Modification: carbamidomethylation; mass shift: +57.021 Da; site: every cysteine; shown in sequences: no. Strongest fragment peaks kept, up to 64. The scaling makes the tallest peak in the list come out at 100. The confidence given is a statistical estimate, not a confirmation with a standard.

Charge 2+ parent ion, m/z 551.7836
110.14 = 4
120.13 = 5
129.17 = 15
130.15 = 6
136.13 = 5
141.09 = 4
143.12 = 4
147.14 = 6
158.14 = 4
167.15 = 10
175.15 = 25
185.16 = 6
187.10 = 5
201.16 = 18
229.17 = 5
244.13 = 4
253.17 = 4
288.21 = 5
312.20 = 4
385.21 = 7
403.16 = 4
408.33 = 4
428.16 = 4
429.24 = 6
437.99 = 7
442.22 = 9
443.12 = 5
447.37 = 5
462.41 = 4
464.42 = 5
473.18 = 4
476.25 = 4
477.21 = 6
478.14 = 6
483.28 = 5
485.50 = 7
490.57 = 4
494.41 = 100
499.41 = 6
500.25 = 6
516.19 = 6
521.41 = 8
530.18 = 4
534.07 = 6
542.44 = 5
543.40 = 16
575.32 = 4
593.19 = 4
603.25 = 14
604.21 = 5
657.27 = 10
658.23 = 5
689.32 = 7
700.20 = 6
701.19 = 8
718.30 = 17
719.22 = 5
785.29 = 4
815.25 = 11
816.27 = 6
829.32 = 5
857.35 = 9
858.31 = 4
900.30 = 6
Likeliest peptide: DLRN[Deamidated]SNNLR
Match probability: 0.95
Next best: none in contention
Molecular formula: C43H75N17O17; Calculated mass: 1101.5527 Da
Fragment annotation: 175.15 = y1; 288.21 = y2; 516.19 = y4; 603.25 = y5; 718.30 = y6; 494.41 = y8^2; 229.17 = b2; 500.25 = b4; 815.25 = b7; 158.14 = y1-17; 700.20 = y6-18; 857.35 = y7-17; 201.16 = a2; 604.21 = y5 isotope; 719.22 = y6 isotope; 816.27 = b7 isotope; 858.31 = y7-17 isotope

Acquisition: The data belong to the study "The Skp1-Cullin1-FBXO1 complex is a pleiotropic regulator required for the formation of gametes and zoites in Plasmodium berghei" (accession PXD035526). Species: Plasmodium berghei anka. Formaldehyde-fixed parasites lysed in RIPA, anti-HA magnetic bead immunoprecipitation, on-bead urea reduction/alkylation and trypsin digestion, C18 desalting; nanoLC-ESI-MS/MS DDA on Q Exactive Plus or Orbitrap Fusion Lumos, 90 min C18 gradient. Recorded for this sample: strain: ANKA; extract: anti-HA co-immunoprecipitation. Fragments were measured at unit resolution, so match them within 0.5 m/z.